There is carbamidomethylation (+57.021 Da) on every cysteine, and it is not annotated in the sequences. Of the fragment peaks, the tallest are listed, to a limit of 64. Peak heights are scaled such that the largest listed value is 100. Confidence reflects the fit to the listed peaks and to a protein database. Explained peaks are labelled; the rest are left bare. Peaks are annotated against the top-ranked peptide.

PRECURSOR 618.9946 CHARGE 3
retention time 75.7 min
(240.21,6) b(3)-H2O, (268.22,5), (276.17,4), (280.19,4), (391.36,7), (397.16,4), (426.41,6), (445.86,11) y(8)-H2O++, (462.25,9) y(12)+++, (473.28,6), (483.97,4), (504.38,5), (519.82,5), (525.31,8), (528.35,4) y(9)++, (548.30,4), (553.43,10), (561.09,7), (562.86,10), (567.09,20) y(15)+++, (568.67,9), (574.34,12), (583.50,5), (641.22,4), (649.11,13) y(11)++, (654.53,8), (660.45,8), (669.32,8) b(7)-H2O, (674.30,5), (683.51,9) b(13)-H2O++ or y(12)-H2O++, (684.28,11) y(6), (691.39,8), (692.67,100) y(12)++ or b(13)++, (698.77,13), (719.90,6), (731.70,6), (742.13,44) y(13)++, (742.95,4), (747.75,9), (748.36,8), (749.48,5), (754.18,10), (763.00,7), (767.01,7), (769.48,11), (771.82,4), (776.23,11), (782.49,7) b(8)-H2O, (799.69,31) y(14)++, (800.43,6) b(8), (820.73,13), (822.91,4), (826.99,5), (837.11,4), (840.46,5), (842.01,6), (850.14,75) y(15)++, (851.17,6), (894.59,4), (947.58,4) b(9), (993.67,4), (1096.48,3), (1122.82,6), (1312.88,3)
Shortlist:
- GVTS[Formyl]VSQIFHSPDLAIR (prob. 80%)
Precursor neutral mass: 1853.962 Da

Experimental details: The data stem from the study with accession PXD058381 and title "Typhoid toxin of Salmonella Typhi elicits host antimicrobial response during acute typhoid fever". The sample was prepared from Homo sapiens. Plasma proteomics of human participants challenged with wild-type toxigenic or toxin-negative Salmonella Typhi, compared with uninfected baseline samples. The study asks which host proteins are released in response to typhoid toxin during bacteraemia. Recorded for this sample: material: blood plasma, immunodepleted of 14 abundant proteins. Digestion: trypsin. Measured on LTQ Orbitrap Elite (CID). MS2 resolution: low (0.5 m/z tolerance).